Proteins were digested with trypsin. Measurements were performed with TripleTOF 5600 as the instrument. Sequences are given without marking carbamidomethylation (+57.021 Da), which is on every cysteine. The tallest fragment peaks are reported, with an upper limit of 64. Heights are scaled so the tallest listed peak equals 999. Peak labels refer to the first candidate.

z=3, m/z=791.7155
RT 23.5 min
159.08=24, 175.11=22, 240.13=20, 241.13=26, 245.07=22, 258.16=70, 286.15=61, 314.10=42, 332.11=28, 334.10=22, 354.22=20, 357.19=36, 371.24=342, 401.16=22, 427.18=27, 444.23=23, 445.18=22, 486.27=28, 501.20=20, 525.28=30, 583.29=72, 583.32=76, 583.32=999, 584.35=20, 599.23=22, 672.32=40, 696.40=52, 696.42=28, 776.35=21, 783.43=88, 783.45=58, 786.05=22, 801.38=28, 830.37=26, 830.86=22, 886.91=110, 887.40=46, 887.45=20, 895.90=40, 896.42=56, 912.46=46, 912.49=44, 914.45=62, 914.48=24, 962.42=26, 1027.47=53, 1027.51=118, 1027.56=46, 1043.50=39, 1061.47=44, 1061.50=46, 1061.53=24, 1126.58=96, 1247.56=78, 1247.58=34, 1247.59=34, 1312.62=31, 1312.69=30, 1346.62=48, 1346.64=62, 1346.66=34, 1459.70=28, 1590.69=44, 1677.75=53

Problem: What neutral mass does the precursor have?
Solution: 2372.125 Da [(m/z − 1.00728) × 3].

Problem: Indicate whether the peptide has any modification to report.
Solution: Yes, it bears oxidation on M9 and deamidation on N10.

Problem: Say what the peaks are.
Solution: {"175.11": "y1", "371.24": "y3", "486.27": "y4", "583.32": "y5", "696.40": "y6", "783.43": "y7", "912.49": "y8", "1027.51": "y9", "1126.58": "y10", "1312.62": "y12", "1459.70": "y13", "286.15": "b2", "357.19": "b3", "444.23": "b4", "672.32": "b6", "801.38": "b7", "914.45": "b8", "1061.50": "b9", "1247.56": "b11", "1346.62": "b12", "1590.69": "b14", "1677.75": "b15", "354.22": "y3-NH3", "525.28": "b5-H2O", "896.42": "b8-H2O", "1043.50": "b9-H2O", "258.16": "a2", "786.05": "precursor-NH3³⁺", "159.08": "AS internal", "245.07": "DE internal", "314.10": "DES-H2O internal", "332.11": "DES internal", "334.10": "M(+15.99)N(+0.98)A internal", "401.16": "N(+0.98)AVD internal"}

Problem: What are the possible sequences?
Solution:
- WVASVEELM(+15.99)N(+0.98)AVDESIPDPVR, highly likely, 95%